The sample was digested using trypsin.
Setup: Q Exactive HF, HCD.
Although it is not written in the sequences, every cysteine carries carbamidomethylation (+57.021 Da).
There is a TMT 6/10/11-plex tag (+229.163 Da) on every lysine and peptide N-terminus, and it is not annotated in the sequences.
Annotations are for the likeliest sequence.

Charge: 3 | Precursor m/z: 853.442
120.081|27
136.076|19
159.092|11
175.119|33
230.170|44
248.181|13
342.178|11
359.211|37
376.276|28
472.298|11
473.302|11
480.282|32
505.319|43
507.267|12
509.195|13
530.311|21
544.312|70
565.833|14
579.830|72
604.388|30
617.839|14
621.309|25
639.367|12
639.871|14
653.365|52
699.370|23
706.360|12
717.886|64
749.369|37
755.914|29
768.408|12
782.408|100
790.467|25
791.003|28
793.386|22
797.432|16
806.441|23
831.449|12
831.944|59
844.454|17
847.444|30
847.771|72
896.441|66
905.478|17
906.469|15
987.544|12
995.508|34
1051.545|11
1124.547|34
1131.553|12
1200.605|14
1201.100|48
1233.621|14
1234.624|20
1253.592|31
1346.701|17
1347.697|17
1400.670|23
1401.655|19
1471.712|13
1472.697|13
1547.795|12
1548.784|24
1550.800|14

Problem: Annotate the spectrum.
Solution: 782.408 [b9++], 579.830 [b6++], 847.771 [p-NH3+++], 544.312 [b5++], 896.441 [y7], 717.886 [b8++], 831.944 [b10++], 653.365 [b7++], 230.170 [whole tag], 359.211 [b1], 749.369 [y6], 995.508 [y8], 1124.547 [y9], 175.119 [y1], 480.282 [b4++], 1253.592 [y10], 847.444 [p-H2O+++], 120.081 [imm F], 621.309 [y5], 1400.670 [y11], 905.478 [b11++], 507.267 [y4]

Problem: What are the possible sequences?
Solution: EKNEQAFEEVFQNANFR 0.99